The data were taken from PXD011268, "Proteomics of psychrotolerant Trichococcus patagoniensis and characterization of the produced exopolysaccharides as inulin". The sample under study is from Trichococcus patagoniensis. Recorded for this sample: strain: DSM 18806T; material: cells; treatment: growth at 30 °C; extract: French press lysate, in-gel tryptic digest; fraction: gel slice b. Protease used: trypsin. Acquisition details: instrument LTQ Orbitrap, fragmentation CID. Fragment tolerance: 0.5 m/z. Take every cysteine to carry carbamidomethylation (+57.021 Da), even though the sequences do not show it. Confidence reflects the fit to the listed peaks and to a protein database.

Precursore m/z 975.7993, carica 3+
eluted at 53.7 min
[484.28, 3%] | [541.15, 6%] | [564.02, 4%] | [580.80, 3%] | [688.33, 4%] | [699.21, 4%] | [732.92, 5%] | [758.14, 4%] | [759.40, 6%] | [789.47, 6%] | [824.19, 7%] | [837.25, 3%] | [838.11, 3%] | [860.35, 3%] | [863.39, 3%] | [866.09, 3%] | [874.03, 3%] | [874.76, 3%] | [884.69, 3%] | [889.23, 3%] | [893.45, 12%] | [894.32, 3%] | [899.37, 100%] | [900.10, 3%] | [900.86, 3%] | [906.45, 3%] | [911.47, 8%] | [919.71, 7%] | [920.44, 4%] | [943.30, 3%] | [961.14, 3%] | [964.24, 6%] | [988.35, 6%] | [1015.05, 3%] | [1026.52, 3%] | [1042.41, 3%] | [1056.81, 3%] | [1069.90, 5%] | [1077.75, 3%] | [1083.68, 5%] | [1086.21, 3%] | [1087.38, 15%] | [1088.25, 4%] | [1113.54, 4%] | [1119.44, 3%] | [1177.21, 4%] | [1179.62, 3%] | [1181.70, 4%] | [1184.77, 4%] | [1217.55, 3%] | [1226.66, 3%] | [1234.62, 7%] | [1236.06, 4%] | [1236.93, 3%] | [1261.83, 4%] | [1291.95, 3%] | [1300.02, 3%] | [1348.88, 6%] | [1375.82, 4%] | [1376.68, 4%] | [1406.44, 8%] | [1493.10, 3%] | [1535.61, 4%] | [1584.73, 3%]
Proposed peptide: NDPELGKYW[Dioxidation]ASLGDLFVNDAFGTAHR (confidence 80%)
Labelled peaks: 484.28 (y4); 541.15 (y5); 688.33 (y6); 759.40 (y7); 860.35 (y16 2+); 893.45 (y24-H2O 3+); 899.37 (y24 3+ or b8-H2O); 988.35 (y9); 1026.52 (b18 2+); 1087.38 (y10); 1088.25 (y10 M+1); 1119.44 (b20 2+); 1234.62 (y11); 1300.02 (y23 2+); 1406.44 (b12 or y25 2+)